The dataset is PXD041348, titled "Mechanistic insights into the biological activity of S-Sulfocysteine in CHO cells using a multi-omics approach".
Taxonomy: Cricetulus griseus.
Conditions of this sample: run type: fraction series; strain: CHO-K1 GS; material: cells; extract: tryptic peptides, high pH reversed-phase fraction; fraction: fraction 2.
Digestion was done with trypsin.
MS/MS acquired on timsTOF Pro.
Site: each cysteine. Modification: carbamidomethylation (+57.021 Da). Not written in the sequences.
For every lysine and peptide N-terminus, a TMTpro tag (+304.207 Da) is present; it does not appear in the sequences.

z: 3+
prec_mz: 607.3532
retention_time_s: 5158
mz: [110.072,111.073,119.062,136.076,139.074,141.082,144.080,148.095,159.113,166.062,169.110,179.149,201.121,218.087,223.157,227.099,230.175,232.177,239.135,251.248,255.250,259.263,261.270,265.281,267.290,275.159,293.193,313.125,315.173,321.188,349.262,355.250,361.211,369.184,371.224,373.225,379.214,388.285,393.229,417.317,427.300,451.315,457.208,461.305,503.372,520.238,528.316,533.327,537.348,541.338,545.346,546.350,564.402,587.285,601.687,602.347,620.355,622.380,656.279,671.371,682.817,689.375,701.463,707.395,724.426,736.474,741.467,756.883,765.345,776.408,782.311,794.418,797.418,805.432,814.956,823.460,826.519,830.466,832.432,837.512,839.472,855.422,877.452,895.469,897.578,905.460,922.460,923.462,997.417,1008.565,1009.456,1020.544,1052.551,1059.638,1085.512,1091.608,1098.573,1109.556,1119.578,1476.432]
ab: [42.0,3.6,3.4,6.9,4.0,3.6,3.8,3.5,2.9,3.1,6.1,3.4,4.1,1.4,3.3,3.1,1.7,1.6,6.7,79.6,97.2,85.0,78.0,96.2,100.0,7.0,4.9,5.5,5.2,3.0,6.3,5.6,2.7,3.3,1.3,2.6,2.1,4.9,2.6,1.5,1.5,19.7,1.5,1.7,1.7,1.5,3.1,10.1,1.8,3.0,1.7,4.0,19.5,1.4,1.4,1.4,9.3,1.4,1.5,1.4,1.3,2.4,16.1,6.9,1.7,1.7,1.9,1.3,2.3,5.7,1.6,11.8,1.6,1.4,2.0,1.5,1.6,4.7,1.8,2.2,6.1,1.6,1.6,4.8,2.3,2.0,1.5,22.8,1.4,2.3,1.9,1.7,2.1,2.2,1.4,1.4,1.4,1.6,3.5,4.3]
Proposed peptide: DLSSSEPVHIK
Est. probability: 99%
PTMs: only the fixed ones | Elemental formula: C68[13C]14H136N16[15N]4O25 | Monoisotopic mass: 1819.0337 Da | Error: +2.3 ppm | Cleavages seen: 8 of 10 | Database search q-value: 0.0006 | Precursor neutral mass: 1819.038 Da | Stretches of unproven order: D1-L2, P7-V8
Peak identities:
m/z 110.07: immonium H
m/z 923.46: b(6)
m/z 451.32: y(1)
m/z 564.40: y(2)
m/z 701.46: y(3)
m/z 794.42: b(5)
m/z 533.33: b(2)
m/z 620.36: b(3)
m/z 707.40: b(4)
m/z 776.41: b(5)-H2O
m/z 895.47: a(6)
m/z 1119.58: b(8)
m/z 689.38: b(4)-H2O
m/z 897.58: y(5)
m/z 905.46: b(6)-H2O
m/z 602.35: b(3)-H2O